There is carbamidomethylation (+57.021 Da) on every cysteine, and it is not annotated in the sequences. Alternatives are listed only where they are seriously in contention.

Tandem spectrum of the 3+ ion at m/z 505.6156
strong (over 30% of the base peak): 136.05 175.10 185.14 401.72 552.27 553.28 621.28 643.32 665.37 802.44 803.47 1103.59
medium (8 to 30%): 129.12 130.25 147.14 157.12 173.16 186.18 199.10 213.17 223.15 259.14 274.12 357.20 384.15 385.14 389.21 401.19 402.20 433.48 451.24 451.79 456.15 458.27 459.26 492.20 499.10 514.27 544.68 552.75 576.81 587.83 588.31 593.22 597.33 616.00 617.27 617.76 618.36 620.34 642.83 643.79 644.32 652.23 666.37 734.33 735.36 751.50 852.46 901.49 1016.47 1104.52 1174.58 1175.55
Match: VIQASDVHIYLTR (0.99)
Elemental formula: C68H111N19O20 | Precursor error: -0.2 ppm | Intensity explained: 52% | Bond coverage: 11 of 12 | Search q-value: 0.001 | Organism: Trichodesmium erythraeum | Precursor neutral mass: 1513.825 Da | Residues whose order the peaks leave open: V1-I2
Peak labels: 175.10 y1; 389.21 y3; 552.27 y4; 665.37 y5; 802.44 y6; 401.72 y6^2+; 901.49 y7; 451.24 y7^2+; 1016.47 y8; 1103.59 y9; 552.75 y9^2+; 1174.58 y10; 587.83 y10^2+; 213.17 b2; 357.20 b7^2+; 620.34 b11^2+; 157.12 y1-H2O; 259.14 y2-NH3; 185.14 a2; 136.05 Y immonium; 666.37 y5 M+1; 803.47 y6 M+1; 1104.52 y9 M+1

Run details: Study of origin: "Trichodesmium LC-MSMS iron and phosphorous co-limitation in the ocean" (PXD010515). The sample was obtained from Trichodesmium erythraeum IMS101. Recorded for this sample: strain: IMS101. The digesting enzyme was trypsin. The spectra were recorded on Orbitrap Fusion. The fragment scans are low resolution (about ±0.5 m/z).